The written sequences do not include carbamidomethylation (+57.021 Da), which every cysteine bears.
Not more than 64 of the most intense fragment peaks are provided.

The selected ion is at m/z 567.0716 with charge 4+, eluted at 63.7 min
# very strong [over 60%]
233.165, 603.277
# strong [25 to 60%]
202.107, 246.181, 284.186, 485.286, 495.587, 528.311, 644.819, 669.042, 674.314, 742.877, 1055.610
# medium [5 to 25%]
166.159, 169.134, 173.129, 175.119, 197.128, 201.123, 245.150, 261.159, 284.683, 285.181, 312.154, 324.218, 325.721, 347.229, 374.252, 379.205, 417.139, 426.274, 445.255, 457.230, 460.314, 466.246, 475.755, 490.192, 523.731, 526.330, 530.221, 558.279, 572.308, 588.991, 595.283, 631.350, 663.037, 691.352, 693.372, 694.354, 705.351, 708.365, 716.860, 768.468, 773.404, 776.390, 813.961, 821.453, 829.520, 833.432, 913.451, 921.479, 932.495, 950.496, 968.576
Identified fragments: a2 (233.165); y2 (246.181); b2 (261.159); y3 (347.229); y4 (460.314); y9++ (528.311); y17+++ (631.350); y18+++ (669.042); y14++ (813.961); y7 (829.520); y9 (1055.610)
Top candidate: FILGAHSINKEPEQQILTVK
Probability correct: 90%
Formula: C103H169N27O30
Cleavages seen: 8 of 19
Taxon: Mus musculus
Observed mass: 2264.257 Da
Order taken from the database: F1-I2, G4-H6, S7-E11, P12-E13, Q14-I16, V19-K20

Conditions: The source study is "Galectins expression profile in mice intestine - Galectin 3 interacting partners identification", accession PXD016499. Origin (species): Mus musculus. Sample conditions: strain: C57BL/6; material: jejunum enterocytes. The proteins had been digested by trypsin. How were the ions fragmented? By HCD.